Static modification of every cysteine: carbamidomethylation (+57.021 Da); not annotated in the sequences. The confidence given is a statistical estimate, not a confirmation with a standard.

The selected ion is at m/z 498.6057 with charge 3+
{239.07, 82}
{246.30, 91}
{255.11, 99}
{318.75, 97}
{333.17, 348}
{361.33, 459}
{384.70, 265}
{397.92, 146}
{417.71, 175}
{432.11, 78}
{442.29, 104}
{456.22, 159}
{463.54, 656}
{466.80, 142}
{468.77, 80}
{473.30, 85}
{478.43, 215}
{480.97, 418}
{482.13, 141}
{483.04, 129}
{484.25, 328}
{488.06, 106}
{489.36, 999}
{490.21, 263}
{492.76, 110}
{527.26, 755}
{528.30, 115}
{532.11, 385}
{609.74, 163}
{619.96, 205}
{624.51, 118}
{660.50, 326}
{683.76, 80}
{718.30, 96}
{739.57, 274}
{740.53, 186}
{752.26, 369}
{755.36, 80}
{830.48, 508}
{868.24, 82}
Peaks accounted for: 333.17 [y3+ +GEK], 432.11 [y4+ +V], 830.48 [y8+], 484.25 [y9++ +H], 456.22 [b4+], 527.26 [b5+ +A], 361.33 [b7++ +HG], 417.71 [b8++ +I], 532.11 [b10++ +EV], 609.74 [b12++ +VG], 473.30 [b9-H2O++], 660.50 [y6+ or y13-H2O++], 492.76 [p-H2O+++], 528.30 [b5+ isotope]
Rank 1: RNNAAHGIEVVGEK (99%)
Mods: none; Elemental formula: C62H104N22O21; Explained intensity: 42%; Bonds covered: 8 of 13; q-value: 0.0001

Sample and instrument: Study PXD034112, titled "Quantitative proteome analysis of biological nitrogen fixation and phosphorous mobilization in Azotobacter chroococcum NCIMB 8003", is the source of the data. The sample was digested using trypsin. Mass spectrometer Orbitrap Fusion, fragmentation CID. Low-resolution MS/MS; allow 0.5 m/z on fragment masses.